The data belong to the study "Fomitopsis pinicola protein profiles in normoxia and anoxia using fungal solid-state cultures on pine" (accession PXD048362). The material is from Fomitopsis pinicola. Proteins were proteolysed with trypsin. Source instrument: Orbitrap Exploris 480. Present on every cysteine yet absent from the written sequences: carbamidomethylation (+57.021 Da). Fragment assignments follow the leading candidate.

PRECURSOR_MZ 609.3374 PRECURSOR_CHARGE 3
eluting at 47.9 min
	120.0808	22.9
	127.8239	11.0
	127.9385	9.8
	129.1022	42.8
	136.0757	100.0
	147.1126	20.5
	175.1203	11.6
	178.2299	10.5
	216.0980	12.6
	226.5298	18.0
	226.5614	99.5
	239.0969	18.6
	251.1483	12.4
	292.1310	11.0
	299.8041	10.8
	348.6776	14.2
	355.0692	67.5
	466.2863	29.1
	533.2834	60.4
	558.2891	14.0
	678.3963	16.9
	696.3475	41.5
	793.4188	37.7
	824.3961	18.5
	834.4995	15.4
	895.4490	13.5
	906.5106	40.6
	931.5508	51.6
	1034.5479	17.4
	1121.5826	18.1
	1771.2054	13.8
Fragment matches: 147.1126 (y1) | 834.4995 (y7) | 931.5508 (y8) | 466.2863 (y8++) | 251.1483 (b2) | 533.2834 (b6) | 696.3475 (b7) | 348.6776 (b7++) | 824.3961 (b8) | 895.4490 (b9) | 129.1022 (y1-H2O) | 292.1310 (internal YQ) | 558.2891 (internal PFAEL) | 120.0808 (Imm-F) | 136.0757 (Imm-Y)
Best match: IHGGPAYQAPFAELVKK, probability 90%
Modified residues: none; Molecular formula: C86H132N22O22; Intensity explained: 53%; Order taken from the database: I1-H2, G3-A6, F11-K16